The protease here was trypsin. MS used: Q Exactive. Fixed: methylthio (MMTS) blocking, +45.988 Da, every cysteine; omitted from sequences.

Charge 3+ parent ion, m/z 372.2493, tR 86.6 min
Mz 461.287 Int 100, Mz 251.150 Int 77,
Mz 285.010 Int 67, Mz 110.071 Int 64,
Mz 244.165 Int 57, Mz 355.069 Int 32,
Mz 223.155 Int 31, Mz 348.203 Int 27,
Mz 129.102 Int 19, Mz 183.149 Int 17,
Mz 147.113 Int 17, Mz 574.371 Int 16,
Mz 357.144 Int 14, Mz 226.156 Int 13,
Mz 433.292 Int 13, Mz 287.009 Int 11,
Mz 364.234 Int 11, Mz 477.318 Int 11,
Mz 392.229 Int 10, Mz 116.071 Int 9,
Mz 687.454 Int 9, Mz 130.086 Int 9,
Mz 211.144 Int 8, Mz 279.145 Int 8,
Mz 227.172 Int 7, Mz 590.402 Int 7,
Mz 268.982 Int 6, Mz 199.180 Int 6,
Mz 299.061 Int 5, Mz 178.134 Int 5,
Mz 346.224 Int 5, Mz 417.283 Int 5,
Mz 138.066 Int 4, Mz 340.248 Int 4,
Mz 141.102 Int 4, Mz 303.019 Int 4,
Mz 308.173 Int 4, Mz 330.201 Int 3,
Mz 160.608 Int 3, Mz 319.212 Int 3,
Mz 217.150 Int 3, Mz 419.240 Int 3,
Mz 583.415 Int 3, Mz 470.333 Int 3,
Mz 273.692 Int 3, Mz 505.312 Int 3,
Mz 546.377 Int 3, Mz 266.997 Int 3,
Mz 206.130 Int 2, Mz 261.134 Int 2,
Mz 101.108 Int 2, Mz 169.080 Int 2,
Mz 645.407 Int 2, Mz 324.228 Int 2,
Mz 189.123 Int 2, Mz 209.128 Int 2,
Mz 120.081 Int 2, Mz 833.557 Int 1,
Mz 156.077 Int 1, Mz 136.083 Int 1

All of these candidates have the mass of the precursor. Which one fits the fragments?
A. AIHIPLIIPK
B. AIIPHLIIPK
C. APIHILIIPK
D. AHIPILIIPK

Candidate C.

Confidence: 0.99
Explained peaks: Imm-K 101.108 | Imm-H 110.071 | y1-H2O 129.102 | y1-NH3 130.086 | a2 141.102 | y1 147.113 | y2-H2O 226.156 | y2 244.165 | int IIP 324.228 | int PIH 348.203 | int IHI 364.234 | y7++ 417.283 | b4 419.240 | int PIHI 461.287 | y4 470.333 | int IHIL 477.318 | int PIHIL 574.371 | y5 583.415 | b6 645.407 | int PIHILI 687.454 | y7 833.557